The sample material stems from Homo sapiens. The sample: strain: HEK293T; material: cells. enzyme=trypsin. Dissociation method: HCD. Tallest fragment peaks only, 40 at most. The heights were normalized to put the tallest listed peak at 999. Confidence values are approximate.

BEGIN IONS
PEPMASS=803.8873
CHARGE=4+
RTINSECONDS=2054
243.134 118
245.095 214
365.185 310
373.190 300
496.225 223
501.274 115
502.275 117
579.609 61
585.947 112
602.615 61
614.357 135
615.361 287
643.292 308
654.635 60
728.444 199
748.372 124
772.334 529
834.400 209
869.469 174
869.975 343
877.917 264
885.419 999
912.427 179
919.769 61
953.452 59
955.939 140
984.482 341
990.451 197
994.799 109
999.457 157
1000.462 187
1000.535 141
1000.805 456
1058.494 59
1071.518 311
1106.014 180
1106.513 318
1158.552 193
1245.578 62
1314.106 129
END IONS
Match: NVPM[+15.9949]KPPDEAKVGDTLGDSSSSVLEFMSMK 90%
Modifications: oxidation on M4; Formula: C136H222N34O49S3; Calculated monoisotopic mass: 3211.5087 Da; Precursor mass error: +3.5 ppm; Bond coverage: 11 of 29; Protein: Bromodomain-containing protein 9 (BRD9, Q9H8M2); Position in protein: 464-493; Taxon: Homo sapiens; Measured neutral mass: 3211.520 Da; Residues the ladder does not order: N1-V2, P3-K5, P6-S19, S28-K30
Marked peaks: 365.185 (y3), 496.225 (y4), 643.292 (y5), 772.334 (y6), 885.419 (y7), 984.482 (y8), 1071.518 (y9), 1158.552 (y10), 1245.578 (y11), 1314.106 (y25^2+), 1000.462 (y28^3+), 1106.014 (b22-H2O^2+), 1106.513 (b22-NH3^2+), 243.134 (internal LE), 245.095 (internal PM[+15.9949]), 373.190 (internal PM[+15.9949]K), 1000.805 (y28^3+ 13C)